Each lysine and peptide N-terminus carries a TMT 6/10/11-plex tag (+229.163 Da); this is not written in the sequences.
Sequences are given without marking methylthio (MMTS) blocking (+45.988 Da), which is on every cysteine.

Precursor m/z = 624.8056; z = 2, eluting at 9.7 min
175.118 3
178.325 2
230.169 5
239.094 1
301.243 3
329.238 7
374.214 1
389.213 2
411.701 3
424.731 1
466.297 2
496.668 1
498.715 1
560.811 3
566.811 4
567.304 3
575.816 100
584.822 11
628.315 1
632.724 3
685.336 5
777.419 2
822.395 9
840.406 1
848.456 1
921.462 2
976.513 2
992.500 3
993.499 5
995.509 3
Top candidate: VHGGAGS(ph)AQR
Reliability: very strong, 99%
Alternatives: none close
Calculated monoisotopic mass: 1247.5975 Da; Error: -0.7 ppm; Bonds covered: 4 of 9; Protein: PDZ and LIM domain protein 3 (Pdlim3, O70209); Location: 233-242; Protein's organism: Mus musculus; Measured neutral mass: 1247.597 Da; Order not fixed by the main ion series: G3-S7, A8-Q9
Marked peaks:
575.816 precursor-H3PO4++
822.395 y9-H3PO4
329.238 b1
685.336 y8-H3PO4
230.169 whole tag
175.118 y1
301.243 a1
411.701 y9-H3PO4++
466.297 b2
976.513 b9-H3PO4
389.213 b7-H3PO4++
777.419 b7-H3PO4
848.456 b8-H3PO4
628.315 y7-H3PO4
424.731 b8-H3PO4++
374.214 y3

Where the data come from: The sample under study is from Mus musculus. Conditions of this sample: strain: C57BL/6J; material: quadriceps muscle; extract: TiO2 phosphopeptide enrichment (acetyl-lysine flow-through); sex: female; mixed groups: young, aged, aged + Corylin, pooled reference. Digestion was done with trypsin. Instrument | Orbitrap Fusion Lumos.